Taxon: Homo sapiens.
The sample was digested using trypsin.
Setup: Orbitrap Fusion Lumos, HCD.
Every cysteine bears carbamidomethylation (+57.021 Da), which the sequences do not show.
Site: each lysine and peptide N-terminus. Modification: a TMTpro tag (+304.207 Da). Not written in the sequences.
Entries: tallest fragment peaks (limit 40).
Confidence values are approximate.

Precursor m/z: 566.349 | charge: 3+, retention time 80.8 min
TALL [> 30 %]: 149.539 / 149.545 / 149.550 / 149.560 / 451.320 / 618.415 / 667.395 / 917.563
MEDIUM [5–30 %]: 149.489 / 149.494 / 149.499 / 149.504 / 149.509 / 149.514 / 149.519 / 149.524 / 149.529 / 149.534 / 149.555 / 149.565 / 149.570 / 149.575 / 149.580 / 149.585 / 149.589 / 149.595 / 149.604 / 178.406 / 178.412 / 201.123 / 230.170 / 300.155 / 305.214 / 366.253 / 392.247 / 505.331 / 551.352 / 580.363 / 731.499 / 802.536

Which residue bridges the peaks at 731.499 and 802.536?
They sit 71.037 apart, and that matches alanine (A) (residue mass 71.037).

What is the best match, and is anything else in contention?
SLLLADITDK (confident, 99%)

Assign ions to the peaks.
300.16: int(LAD), 305.21: intact tag, 392.25: b1+, 451.32: y1+, 505.33: b2+, 618.42: b3+, 667.40: y3+, 731.50: b4+, 802.54: b5+, 917.56: b6+